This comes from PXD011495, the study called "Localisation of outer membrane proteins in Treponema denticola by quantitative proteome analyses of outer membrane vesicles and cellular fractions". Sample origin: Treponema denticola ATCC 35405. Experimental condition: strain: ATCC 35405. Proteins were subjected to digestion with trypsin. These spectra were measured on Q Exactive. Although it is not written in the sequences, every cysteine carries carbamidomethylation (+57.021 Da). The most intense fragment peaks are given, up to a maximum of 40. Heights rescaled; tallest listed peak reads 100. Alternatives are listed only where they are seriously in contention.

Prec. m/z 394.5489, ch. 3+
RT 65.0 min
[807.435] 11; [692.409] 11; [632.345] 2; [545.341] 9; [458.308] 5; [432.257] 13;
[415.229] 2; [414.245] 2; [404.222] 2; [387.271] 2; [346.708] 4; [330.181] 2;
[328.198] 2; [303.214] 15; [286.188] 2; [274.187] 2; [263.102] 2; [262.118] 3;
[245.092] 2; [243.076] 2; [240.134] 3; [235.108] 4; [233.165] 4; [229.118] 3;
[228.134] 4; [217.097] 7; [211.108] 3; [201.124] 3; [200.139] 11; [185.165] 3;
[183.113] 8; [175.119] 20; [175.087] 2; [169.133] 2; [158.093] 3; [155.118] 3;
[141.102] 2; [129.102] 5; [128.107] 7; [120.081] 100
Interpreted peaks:
- 175.119: y1
- 303.214: y2
- 432.257: y3
- 545.341: y4
- 692.409: y5
- 346.708: y5++
- 807.435: y6
- 404.222: y6++
- 262.118: b2
- 158.093: y1-NH3
- 286.188: y2-NH3
- 414.245: y3-H2O
- 415.229: y3-NH3
- 245.092: b2-NH3
- 200.139: int(NL-CO)
- 201.124: int(LD-CO)
- 228.134: int(NL)
- 229.118: int(LD)
- 235.108: int(DF-CO)
- 263.102: int(DF)
- 120.081: immonium F
ID: FNLDFIEKR
Confidence: 99%
Also possible: none close
Molecular formula: C55H84N14O15; Monoisotopic mass: 1180.6241 Da; Cleavages seen: 7 of 8; Measured neutral mass: 1180.625 Da